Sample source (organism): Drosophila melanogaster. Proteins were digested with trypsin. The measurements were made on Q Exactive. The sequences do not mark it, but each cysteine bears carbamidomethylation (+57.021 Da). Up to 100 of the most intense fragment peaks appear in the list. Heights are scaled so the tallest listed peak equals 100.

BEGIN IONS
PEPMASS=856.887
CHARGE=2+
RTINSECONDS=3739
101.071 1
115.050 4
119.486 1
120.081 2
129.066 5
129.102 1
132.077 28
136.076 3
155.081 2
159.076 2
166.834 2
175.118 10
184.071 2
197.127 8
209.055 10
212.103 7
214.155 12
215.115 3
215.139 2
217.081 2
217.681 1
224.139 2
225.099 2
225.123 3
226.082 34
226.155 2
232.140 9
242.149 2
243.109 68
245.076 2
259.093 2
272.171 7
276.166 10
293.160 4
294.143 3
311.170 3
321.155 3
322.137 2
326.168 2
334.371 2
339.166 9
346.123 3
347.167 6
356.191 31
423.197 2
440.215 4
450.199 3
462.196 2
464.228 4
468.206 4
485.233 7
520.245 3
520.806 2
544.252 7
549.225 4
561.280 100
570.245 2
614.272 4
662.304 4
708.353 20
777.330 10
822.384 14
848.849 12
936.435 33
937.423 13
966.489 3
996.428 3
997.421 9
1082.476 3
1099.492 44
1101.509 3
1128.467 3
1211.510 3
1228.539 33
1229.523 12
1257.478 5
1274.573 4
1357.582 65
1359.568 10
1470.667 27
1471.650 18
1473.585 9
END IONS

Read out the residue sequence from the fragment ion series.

A neutral mass of 1711.759 Da follows from the precursor at m/z 856.887 with charge 2+.

Beginning at water plus a proton (19.018), read the y ions from the C-terminus:
y1 175.118: +156.100 = R
y2 276.166: +101.048 = T
y4 464.228: +188.062 = a gap that fits G + M, or S + T (order open)
y5 561.280: +97.052 = P
y6 708.353: +147.073 = F
y7 822.384: +114.031 = N
y8 936.435: +114.051 = N
y9 1099.492: +163.057 = Y
y10 1228.539: +129.047 = E
y11 1357.582: +129.043 = E
y12 1470.667: +113.085 = L/I
Delta (MH+ - last y): 242.10 = a gap that fits N + Q (order open)

Here is the b series, read from the N-terminus and starting from a proton (1.007):
b2 243.109: +242.102 = a gap that fits N + Q (order open)
b3 356.191: +113.082 = L/I
b4 485.233: +129.042 = E
b5 614.272: +129.039 = E
b6 777.330: +163.058 = Y

The steps fix [gap 242.102]LEEYNNFP[gap 188.062]TR, where a mass stands for residues that they leave open. Read L as L or I.

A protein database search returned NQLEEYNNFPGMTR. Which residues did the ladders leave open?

The gap of 242.102 is NQ, calculated 242.102.
The gap of 188.062 is GM, calculated 188.062.
Its calculated mass is 1711.762 Da, and the precursor gives 1711.759.

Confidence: 99%
Marked peaks:
101.071	imm Q
120.081	imm F
136.076	imm Y
155.081	PG internal
175.118	y(1)+
214.155	QL-CO internal
215.115	a(2)+
225.099	b(2)-H2O+
226.082	b(2)-NH3+
242.149	QL internal
243.109	b(2)+
259.093	EE internal
276.166	y(2)+
339.166	b(3)-NH3+
356.191	b(3)+
464.228	y(4)+
468.206	b(4)-NH3+
485.233	b(4)+
544.252	y(5)-NH3+
561.280	y(5)+
614.272	b(5)+
708.353	y(6)+
777.330	b(6)+
822.384	y(7)+
936.435	y(8)+
1082.476	y(9)-NH3+
1099.492	y(9)+
1211.510	y(10)-NH3+
1228.539	y(10)+
1357.582	y(11)+
1470.667	y(12)+